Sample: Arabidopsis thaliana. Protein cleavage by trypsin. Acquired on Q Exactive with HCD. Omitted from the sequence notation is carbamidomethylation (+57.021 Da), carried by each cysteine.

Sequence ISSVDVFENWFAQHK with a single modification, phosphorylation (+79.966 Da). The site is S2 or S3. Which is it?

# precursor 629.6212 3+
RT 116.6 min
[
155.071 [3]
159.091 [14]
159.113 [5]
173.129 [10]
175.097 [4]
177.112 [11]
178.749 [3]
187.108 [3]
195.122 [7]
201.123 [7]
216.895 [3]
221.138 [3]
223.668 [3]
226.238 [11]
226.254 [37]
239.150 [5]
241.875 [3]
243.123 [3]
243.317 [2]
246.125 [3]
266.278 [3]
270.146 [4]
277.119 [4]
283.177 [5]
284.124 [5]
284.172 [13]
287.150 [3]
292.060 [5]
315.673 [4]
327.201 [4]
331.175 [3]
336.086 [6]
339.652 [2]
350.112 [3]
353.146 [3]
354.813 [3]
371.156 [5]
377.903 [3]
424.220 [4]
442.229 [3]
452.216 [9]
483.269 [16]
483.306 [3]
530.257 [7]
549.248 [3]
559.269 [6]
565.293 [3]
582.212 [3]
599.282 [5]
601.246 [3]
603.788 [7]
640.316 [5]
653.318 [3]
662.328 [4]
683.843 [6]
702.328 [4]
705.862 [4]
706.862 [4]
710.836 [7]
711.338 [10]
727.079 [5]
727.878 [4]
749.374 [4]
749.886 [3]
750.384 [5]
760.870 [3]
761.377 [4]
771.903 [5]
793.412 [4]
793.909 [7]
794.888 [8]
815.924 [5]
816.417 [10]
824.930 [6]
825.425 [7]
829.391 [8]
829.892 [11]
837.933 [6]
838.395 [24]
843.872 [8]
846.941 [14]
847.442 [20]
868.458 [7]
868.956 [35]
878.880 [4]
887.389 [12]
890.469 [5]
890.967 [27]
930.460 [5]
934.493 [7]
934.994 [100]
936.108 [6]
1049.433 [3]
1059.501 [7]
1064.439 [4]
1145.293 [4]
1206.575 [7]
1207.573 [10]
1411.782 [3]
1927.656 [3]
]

b2 at 201.123 and y13^2 at 843.872 can be explained by S3 but not by S2. ISS(ph)VDVFENWFAQHK, modified at S3.

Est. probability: 0.99
Ions assigned: y14-H3PO4^2 838.395, y4 483.269, W immonium 159.091, y2 284.172, y14^2 887.389, a2 173.129, y6 816.417, y9 isotope 1207.573, y11^2 isotope 711.338, y13-H3PO4^2 794.888, y13^2 843.872, b2 201.123, y9 1206.575, y11^2 710.836, y9^2 603.788, y8 1059.501, y8^2 530.257, y7 930.460, y11-NH3^2 702.328, y14-NH3^2 878.880, b3-H3PO4 270.146, y5^2 315.673, b3-H2O 350.112, b5 582.212, y10^2 653.318